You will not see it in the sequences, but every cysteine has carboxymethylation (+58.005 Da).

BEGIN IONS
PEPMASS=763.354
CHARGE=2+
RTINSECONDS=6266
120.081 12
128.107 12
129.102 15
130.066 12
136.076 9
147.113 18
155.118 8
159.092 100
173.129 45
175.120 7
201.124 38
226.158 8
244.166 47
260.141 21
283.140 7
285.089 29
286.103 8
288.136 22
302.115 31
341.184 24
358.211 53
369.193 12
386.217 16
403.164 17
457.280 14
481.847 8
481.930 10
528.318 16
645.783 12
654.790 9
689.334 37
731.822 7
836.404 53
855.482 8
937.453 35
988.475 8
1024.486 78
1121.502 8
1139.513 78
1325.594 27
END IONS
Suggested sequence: VTWDSTFCAVNPK
Reliability: 99%
Next best: -
Share of listed intensity explained: 83% | Backbone bonds with an ion: 11 of 12 | Taxon: Homo sapiens | Measured neutral mass: 1524.693 Da
Fragment ions: imm(F) (120.081), y1-H2O (129.102), y1 (147.113), imm(W) (159.092), a2 (173.129), b2 (201.124), y2-H2O (226.158), y2 (244.166), TW-CO internal (260.141), TW internal (288.136), WD internal (302.115), y3-NH3 (341.184), y3 (358.211), b3-H2O (369.193), TWD internal (403.164), y4 (457.280), y5 (528.318), y11-NH3++ (654.790), y6 (689.334), y7 (836.404), y8 (937.453), y9 (1024.486), y10-H2O (1121.502), y10 (1139.513), y11 (1325.594)

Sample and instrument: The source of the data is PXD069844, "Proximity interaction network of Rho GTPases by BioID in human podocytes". Organism: Homo sapiens. The sample: material: immortalized podocytes, streptavidin pulldown; treatment: BioID bait Cdc42; genotype: wild type. Enzyme: trypsin. The spectra were recorded on Orbitrap Fusion.